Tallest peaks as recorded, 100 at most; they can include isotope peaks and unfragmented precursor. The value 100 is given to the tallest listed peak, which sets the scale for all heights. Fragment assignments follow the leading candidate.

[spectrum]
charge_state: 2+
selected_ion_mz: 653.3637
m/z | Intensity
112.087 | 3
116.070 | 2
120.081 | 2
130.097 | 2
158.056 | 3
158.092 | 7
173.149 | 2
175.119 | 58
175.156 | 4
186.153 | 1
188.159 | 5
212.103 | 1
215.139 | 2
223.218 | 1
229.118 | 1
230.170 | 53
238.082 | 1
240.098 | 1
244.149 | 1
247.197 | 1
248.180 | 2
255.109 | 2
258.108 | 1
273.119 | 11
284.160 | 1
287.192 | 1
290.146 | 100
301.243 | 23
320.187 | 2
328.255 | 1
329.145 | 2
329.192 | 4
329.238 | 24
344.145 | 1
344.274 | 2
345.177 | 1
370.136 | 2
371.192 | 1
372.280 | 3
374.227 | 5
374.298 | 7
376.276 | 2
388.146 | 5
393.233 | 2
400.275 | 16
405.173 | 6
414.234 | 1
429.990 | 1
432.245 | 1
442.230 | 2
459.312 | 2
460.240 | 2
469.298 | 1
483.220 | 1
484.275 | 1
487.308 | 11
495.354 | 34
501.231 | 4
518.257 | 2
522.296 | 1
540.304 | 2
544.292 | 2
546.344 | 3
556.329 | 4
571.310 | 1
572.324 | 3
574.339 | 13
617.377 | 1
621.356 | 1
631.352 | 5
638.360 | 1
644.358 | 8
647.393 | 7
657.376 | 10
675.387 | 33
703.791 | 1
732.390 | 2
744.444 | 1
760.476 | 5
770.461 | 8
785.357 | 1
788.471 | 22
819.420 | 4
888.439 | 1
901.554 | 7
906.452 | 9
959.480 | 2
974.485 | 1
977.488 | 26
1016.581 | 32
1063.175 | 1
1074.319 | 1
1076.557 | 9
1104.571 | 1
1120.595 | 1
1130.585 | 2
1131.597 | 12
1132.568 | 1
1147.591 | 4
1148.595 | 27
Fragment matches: 175.12 [y1] | 290.15 [y2] | 405.17 [y3] | 518.26 [y4] | 732.39 [y6] | 819.42 [y7] | 906.45 [y8] | 977.49 [y9] | 329.24 [b1] | 400.28 [b2] | 487.31 [b3] | 574.34 [b4] | 675.39 [b5] | 788.47 [b6] | 901.55 [b7] | 1016.58 [b8] | 158.09 [y1-NH3] | 273.12 [y2-NH3] | 388.15 [y3-NH3] | 501.23 [y4-NH3] | 888.44 [y8-H2O] | 959.48 [y9-H2O] | 469.30 [b3-H2O] | 556.33 [b4-H2O] | 657.38 [b5-H2O] | 770.46 [b6-H2O] | 301.24 [a1] | 372.28 [a2] | 459.31 [a3] | 546.34 [a4] | 647.39 [a5] | 760.48 [a6] | 644.36 [precursor-H2O²⁺] | 215.14 [int. TL] | 229.12 [int. LD] | 344.15 [int. LDD] | 112.09 [imm(R-NH3)] | 230.17 [cleaved tag]
Call: [TMT6plex]-VASSTLLDDR 99%
Elemental formula: C52[13C]4H97N14[15N]O20; Error: -0.8 ppm; Explained intensity: 74%; Bond coverage: 9 of 9; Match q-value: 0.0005; Protein match: General vesicular transport factor p115 (Uso1, Q9Z1Z0); Protein positions: 30-39; Protein's organism: Mus musculus

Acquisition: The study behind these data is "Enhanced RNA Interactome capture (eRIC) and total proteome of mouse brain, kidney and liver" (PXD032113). In terms of species, the sample is from Mus musculus. Recorded for this sample: strain: C57BL/6J; genotype: wild type. Proteolysis: trypsin. The mass spectrometer was Orbitrap Fusion Lumos.